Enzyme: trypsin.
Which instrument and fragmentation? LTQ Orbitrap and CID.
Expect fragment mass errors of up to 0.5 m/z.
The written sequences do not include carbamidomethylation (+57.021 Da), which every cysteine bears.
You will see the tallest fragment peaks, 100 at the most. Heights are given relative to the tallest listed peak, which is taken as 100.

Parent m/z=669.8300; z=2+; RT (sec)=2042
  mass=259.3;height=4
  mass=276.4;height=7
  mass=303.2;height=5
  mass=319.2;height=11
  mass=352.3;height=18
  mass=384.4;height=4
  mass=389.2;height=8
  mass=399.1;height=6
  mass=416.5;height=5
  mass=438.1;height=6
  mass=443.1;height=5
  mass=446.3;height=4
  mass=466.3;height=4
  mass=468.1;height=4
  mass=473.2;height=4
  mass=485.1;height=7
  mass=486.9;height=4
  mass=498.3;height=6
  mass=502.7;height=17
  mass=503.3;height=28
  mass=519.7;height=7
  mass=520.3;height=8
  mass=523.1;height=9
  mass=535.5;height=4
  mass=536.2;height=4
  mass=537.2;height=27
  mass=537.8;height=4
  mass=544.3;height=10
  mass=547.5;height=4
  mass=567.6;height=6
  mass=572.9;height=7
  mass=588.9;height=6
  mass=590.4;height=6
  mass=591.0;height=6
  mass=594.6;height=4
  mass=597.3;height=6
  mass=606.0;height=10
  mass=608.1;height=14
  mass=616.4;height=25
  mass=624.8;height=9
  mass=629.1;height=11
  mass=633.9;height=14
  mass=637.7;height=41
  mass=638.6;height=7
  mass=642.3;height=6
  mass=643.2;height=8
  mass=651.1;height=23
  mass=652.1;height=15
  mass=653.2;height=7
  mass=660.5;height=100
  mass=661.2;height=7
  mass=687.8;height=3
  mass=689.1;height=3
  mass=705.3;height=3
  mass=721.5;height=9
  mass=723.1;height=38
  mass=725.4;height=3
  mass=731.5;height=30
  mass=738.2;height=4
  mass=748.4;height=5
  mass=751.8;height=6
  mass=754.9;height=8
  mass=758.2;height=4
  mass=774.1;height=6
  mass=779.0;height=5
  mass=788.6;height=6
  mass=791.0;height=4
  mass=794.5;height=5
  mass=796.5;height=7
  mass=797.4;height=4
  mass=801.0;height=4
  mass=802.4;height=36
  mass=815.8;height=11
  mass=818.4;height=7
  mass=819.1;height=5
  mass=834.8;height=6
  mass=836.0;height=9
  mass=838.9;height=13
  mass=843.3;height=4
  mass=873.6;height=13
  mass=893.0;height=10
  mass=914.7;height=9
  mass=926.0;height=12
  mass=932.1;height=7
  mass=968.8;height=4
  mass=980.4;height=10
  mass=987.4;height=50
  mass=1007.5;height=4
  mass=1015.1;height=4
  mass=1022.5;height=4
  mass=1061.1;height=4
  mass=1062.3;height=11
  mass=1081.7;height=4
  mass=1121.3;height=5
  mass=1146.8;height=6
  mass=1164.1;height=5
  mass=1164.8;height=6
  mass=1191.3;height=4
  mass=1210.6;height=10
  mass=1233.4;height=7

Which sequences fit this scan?
#1 M(ox)GFNAADIGSALR: 99%

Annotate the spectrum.
446.3 (y4) | 503.3 (y5) | 616.4 (y6) | 731.5 (y7) | 802.4 (y8) | 873.6 (y9) | 987.4 (y10) | 352.3 (b3) | 466.3 (b4) | 537.2 (b5) | 608.1 (b6) | 723.1 (b7) | 980.4 (b10) | 705.3 (b7-H2O) | 818.4 (b8-H2O) | 438.1 (a4) | 660.5 (precursor-H2O^2)

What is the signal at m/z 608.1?
At m/z 608.1: b6, corresponding to the first 6 residues (MGFNAA), charge 1+.

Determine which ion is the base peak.
Ion: precursor-H2O^2. m/z: 660.5. Corresponds to the whole peptide after loss of water.

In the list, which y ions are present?
y4, y5, y6, y7, y8, y9 and y10.